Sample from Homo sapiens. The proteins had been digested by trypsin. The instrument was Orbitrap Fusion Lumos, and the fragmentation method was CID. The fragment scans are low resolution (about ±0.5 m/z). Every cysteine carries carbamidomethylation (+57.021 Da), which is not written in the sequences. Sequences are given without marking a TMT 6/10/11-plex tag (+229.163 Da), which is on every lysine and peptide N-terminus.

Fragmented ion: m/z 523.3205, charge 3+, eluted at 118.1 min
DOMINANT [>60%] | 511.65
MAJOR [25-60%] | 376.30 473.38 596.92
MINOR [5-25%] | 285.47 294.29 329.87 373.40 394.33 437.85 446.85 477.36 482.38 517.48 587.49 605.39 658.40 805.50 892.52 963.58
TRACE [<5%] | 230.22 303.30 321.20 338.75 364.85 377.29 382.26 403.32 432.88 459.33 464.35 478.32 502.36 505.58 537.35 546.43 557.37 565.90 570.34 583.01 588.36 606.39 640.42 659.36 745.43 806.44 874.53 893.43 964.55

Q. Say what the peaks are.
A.
* 376.30 = y1
* 477.36 = y2
* 605.39 = y3
* 303.30 = y3^2
* 805.50 = b5
* 892.52 = b6
* 963.58 = b7
* 482.38 = b7^2
* 546.43 = b8^2
* 596.92 = b9^2
* 459.33 = y2-H2O
* 373.40 = y5-H2O^2
* 394.33 = b5-H2O^2
* 874.53 = b6-H2O
* 437.85 = b6-H2O^2
* 473.38 = b7-H2O^2
* 446.85 = b6^2 or y6-H2O^2
* 517.48 = p-H2O^3
* 377.29 = y1 13C
* 478.32 = y2 13C
* 606.39 = y3 13C
* 806.44 = b5 13C
* 893.43 = b6 13C
* 964.55 = b7 13C

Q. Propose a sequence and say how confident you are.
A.
* LTLTFSAQTK	almost certain, 99%